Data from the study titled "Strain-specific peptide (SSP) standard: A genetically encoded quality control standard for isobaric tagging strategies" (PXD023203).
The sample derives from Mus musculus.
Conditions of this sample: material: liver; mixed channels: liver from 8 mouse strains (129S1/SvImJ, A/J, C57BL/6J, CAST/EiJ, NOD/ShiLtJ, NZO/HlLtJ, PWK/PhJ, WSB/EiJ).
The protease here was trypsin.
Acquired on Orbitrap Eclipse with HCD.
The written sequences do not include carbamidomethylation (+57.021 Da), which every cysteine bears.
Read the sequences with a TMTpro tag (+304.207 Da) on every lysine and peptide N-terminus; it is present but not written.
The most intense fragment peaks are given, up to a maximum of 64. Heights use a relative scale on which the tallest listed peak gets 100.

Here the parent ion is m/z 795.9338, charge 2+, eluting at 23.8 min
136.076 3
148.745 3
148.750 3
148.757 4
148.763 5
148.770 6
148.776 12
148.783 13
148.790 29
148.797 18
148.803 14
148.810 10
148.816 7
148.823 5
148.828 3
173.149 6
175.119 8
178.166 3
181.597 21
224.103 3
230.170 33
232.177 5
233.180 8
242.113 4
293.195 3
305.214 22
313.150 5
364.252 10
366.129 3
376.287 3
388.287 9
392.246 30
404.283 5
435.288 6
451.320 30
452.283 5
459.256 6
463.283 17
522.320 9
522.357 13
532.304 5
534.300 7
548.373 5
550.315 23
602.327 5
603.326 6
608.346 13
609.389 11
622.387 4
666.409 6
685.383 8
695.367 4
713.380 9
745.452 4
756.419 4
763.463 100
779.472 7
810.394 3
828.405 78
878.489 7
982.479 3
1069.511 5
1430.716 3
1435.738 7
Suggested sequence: SASYDPGSAK
How sure: 99%
Modified residues: only the fixed ones
Monoisotopic mass: 1589.8546 Da
Mass error: -1.0 ppm
Explained intensity: 58%
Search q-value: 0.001
From protein: Carbonic anhydrase 3 (Ca3, P16015)
Location: 48-57
Species: Mus musculus
Specificity: one end was not made by the enzyme
Order not fixed by the main ion series: none
Fragment matches:
136.076 3 imm. Y
148.745 3 ?
148.750 3 ?
148.757 4 ?
148.763 5 ?
148.770 6 ?
148.776 12 ?
148.783 13 ?
148.790 29 ?
148.797 18 ?
148.803 14 ?
148.810 10 ?
148.816 7 ?
148.823 5 ?
148.828 3 ?
173.149 6 ?
175.119 8 ?
178.166 3 ?
181.597 21 ?
224.103 3 internal-PGS-18
230.170 33 ?
232.177 5 ?
233.180 8 ?
242.113 4 internal-PGS
293.195 3 ?
305.214 22 whole tag
313.150 5 internal-PGSA
364.252 10 a1
366.129 3 internal-SYD
376.287 3 ?
388.287 9 ?
392.246 30 b1
404.283 5 ?
435.288 6 a2
451.320 30 y1
452.283 5 ?
459.256 6 ?
463.283 17 b2
522.320 9 a3
522.357 13 y2
532.304 5 b3-18
534.300 7 ?
548.373 5 ?
550.315 23 b3
602.327 5 ?
603.326 6 ?
608.346 13 ?
609.389 11 y3
622.387 4 ?
666.409 6 y4
685.383 8 a4
695.367 4 b4-18
713.380 9 b4
745.452 4 y5-18
756.419 4 ?
763.463 100 y5
779.472 7 ?
810.394 3 b5-18
828.405 78 b5
878.489 7 y6
982.479 3 b7
1069.511 5 b8
1430.716 3 ?
1435.738 7 ?